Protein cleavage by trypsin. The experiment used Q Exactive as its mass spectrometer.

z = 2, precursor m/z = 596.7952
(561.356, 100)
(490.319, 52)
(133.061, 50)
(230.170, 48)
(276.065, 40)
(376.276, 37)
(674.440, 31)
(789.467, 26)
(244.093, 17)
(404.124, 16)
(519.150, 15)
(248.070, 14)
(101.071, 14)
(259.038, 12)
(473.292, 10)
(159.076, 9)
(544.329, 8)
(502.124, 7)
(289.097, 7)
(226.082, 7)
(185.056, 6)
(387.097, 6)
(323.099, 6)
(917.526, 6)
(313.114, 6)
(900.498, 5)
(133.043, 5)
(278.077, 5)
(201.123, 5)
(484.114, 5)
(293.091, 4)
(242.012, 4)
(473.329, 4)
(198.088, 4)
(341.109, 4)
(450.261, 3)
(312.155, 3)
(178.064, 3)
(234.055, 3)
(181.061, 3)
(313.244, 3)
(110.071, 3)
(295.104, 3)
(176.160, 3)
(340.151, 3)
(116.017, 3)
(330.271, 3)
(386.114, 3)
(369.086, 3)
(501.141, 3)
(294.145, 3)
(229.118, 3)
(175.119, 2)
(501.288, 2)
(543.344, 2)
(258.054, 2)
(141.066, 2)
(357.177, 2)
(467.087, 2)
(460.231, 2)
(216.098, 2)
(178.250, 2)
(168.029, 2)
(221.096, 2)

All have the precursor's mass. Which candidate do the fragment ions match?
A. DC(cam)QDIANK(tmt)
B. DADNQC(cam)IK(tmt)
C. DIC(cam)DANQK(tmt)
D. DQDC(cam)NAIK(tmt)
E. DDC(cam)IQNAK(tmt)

A, DC(cam)QDIANK(tmt).

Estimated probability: 0.99
Fragment annotation: 101.071 Q immonium, 133.043 C(cam) immonium, 201.123 internal-DI-CO, 216.098 internal-QD-CO, 229.118 internal-DI, 230.170 intact tag, 244.093 internal-QD, 248.070 a2, 258.054 b2-H2O, 276.065 b2, 289.097 internal-C(cam)Q, 357.177 internal-QDI, 376.276 y1, 386.114 b3-H2O, 387.097 b3-NH3, 404.124 b3, 450.261 y6-H2O^2, 473.292 y2-NH3, 490.319 y2, 501.141 b4-H2O, 502.124 b4-NH3, 519.150 b4, 543.344 y3-H2O, 544.329 y3-NH3, 561.356 y3, 674.440 y4, 789.467 y5, 900.498 y6-NH3, 917.526 y6